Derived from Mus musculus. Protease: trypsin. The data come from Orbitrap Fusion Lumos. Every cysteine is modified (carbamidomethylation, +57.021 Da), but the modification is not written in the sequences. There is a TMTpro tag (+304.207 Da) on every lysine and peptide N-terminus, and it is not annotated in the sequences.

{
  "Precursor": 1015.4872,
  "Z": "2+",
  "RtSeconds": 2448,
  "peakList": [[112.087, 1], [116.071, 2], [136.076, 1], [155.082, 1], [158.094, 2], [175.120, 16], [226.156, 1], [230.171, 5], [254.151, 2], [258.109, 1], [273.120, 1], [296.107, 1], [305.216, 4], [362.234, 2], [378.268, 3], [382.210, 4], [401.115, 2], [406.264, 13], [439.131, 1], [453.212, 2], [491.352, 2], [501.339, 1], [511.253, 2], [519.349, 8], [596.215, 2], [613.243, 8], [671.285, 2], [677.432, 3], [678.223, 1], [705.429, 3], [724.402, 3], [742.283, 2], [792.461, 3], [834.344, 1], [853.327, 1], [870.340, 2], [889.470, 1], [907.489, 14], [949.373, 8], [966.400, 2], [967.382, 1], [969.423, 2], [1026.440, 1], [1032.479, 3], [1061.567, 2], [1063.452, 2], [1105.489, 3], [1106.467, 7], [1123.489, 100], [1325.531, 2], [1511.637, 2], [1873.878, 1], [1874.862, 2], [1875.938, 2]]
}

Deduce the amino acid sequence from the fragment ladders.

The neutral mass is 2028.960 Da for the 2+ precursor at m/z 1015.4872.

y-ion series, C-terminus onward, starting at 19.018 (water plus a proton):
y1 175.120: +156.102 = R
y3 453.212: +278.092 = a gap consistent with D + Y, or F + M, or M + M(+15.99)
y4 613.243: +160.031 = C(+57.02)
y5 742.283: +129.040 = E
y6 870.340: +128.057 = Q
y7 969.423: +99.083 = V
y8 1026.440: +57.017 = G
y9 1123.489: +97.049 = P
y 1511.637: +388.148 = a stretch that the mass alone does not identify
End of the y ladder to MH+: 518.33 = a gap consistent with L/I + T, after taking off the terminal +304.21

In the b series, reading runs from the N-terminus and begins at a proton (1.007):
b1 406.264: +405.257 = T with the terminal +304.21
b2 519.349: +113.085 = L/I
b3 705.429: +186.080 = W
b4 792.461: +87.032 = S
b5 907.489: +115.028 = D
b7 1061.567: +154.078 = a gap consistent with G + P

Reading, N- to C-terminus: TLWSDPGVQEC{278.092}R (unresolved stretches are given as masses). L = Leu or Ile.

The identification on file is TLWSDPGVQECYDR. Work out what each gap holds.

278.092 = YD (calculated 278.090)
Whole peptide: calculated 2028.954 Da, measured 2028.960.

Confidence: 0.99
Assignments: imm R-NH3 112.087, imm Y 136.076, internal PG 155.082, y1-NH3 158.094, y1 175.120, internal PGV 254.151, internal QE 258.109, y2-NH3 273.120, cleaved tag 305.216, a1 378.268, internal PGVQ 382.210, b1 406.264, internal CYD 439.131, y3 453.212, a2 491.352, b2-H2O 501.339, internal PGVQE 511.253, b2 519.349, y4-NH3 596.215, y4 613.243, internal PGVQEC 671.285, a3 677.432, b3 705.429, y5 742.283, b4 792.461, y6-NH3 853.327, y6 870.340, b5 907.489, y7 969.423, y8 1026.440, b7 1061.567, y9-NH3 1106.467, y9 1123.489, y12 1511.637